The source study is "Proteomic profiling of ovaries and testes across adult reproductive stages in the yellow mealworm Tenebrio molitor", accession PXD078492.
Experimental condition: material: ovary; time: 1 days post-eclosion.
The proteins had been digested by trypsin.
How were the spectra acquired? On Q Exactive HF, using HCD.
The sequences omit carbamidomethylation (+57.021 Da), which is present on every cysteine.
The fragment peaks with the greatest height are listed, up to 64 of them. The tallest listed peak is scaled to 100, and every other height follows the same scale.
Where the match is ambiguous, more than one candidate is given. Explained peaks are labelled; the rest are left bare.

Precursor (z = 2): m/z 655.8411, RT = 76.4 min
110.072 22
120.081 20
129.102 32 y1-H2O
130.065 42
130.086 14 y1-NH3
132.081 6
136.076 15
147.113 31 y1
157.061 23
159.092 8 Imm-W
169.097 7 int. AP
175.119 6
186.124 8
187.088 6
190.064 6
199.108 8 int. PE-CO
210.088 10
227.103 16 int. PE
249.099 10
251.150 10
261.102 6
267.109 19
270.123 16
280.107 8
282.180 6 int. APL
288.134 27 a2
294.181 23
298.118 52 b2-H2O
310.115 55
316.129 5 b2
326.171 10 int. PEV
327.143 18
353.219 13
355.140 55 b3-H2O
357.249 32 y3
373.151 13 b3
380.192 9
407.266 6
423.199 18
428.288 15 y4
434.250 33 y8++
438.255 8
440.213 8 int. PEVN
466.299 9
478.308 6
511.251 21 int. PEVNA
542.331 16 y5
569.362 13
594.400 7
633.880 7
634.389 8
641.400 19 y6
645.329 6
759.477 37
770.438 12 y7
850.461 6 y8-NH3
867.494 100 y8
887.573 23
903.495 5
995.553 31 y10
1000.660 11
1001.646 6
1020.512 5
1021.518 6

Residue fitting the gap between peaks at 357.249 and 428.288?
The residue matching the gap of 71.039 is alanine (A), residue mass 71.037.

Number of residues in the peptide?
A total of 12 residues.

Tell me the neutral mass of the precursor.
That works out to 1309.668 Da: (m/z − 1.00728) × 2.

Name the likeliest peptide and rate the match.
EWGAPEVNAPLK (0.99)